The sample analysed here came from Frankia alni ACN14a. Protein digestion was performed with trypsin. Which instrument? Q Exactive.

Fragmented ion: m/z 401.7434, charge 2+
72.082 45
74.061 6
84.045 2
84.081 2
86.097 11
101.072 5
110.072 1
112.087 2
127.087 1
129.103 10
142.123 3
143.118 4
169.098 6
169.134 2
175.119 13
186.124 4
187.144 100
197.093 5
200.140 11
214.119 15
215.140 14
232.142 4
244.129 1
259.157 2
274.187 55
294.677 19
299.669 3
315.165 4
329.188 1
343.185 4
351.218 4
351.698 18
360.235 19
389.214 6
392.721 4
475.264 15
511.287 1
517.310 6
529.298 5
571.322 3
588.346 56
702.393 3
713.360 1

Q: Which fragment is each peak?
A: a2 at 187.144, y5 at 588.346, y2 at 274.187, V immonium at 72.082, y5++ at 294.677, b2 at 215.140, y1 at 175.119, L/I immonium at 86.097, internal AK at 200.140, y4 at 517.310, y3 at 389.214, a1 at 74.061, b5 at 529.298, y6++ at 351.218, internal AKD at 315.165, y5-NH3 at 571.322, y4++ at 259.157, K-NH3 immonium at 84.081, R-NH3 immonium at 112.087, internal KD at 244.129, b5-H2O at 511.287

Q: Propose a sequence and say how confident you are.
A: TIAKDVR (prob. 0.99)